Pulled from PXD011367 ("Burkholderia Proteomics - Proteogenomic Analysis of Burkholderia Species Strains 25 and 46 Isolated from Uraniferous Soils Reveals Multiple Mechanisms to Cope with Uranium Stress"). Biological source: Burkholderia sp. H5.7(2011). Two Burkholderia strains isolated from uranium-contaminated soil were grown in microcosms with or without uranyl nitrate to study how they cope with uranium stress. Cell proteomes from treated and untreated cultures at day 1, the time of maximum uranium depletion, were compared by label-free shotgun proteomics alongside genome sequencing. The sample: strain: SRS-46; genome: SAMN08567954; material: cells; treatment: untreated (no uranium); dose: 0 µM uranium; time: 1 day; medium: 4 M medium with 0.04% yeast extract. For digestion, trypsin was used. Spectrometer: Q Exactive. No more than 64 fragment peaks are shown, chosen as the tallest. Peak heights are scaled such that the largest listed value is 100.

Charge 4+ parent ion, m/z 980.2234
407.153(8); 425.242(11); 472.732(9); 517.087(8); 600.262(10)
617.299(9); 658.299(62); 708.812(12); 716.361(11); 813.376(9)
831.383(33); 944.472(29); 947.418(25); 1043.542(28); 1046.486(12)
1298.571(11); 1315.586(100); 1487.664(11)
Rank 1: QYDPVVDLVQAVTADNYFGSTFATPGDVDNNDNSLR
Posterior probability: 60%
Alternative assignments: -
Precursor neutral mass: 3916.864 Da
Marked peaks:
407.153(8) [b3]; 425.242(11) [none]; 472.732(9) [none]; 517.087(8) [none]; 600.262(10) [none]
617.299(9) [none]; 658.299(62) [y12^2+]; 708.812(12) [y13^2+]; 716.361(11) [none]; 813.376(9) [none]
831.383(33) [none]; 944.472(29) [none]; 947.418(25) [y8]; 1043.542(28) [none]; 1046.486(12) [y9]
1298.571(11) [y12-17]; 1315.586(100) [y12]; 1487.664(11) [y14]